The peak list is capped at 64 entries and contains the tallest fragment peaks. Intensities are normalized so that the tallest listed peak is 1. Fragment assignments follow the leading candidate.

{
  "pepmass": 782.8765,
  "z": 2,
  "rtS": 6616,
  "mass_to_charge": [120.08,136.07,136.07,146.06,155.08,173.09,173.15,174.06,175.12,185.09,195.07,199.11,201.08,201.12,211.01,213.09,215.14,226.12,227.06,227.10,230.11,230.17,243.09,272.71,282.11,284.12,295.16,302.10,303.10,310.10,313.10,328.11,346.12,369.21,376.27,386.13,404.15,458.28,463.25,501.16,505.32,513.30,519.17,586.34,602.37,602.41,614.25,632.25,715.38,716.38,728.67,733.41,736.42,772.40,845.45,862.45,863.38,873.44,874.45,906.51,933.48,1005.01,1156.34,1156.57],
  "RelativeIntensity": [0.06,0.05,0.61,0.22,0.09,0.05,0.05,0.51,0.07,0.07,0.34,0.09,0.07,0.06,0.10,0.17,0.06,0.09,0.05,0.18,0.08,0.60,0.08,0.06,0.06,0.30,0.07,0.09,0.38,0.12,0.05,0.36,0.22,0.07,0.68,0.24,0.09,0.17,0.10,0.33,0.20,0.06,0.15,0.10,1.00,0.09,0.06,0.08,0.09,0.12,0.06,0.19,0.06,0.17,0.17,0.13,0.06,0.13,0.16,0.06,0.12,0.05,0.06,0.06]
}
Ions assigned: a1 146.06 | int(AE-CO) 173.09 | b1 174.06 | int(PE-CO) 199.11 | int(AE) 201.08 | int(PE) 227.10 | whole tag 230.17 | b2 303.10 | int(ETD-H2O) 328.11 | int(ETD) 346.12 | y1 376.27 | b3-H2O 386.13 | b3 404.15 | b4-H2O 501.16 | y2 505.32 | b4 519.17 | y3 602.37 | b5-H2O 614.25 | b5 632.25 | y4-NH3 716.38 | y4 733.41 | y5 862.45 | y6 933.48
Putative peptide: [+42.0106]-METDLAEMPEK[+229.1629] - 99%
Modifications: acetylation on the N-terminus and a TMT 6/10/11-plex tag on K11
Elemental formula: C63[13C]4H110N13[15N]O24S2
Precursor mass error: +1.3 ppm
Explained intensity: 58%
Bonds covered: 10 of 10
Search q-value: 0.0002
Neutral mass: 1563.738 Da
Order taken from the database: none

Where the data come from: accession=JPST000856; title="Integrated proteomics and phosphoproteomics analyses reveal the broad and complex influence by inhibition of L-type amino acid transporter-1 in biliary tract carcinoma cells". The sample derives from Homo sapiens. The sample: strain: KKU-055; material: biliary tract cancer cells; extract: whole proteome. The digesting enzyme was trypsin. MS instrument: Q Exactive.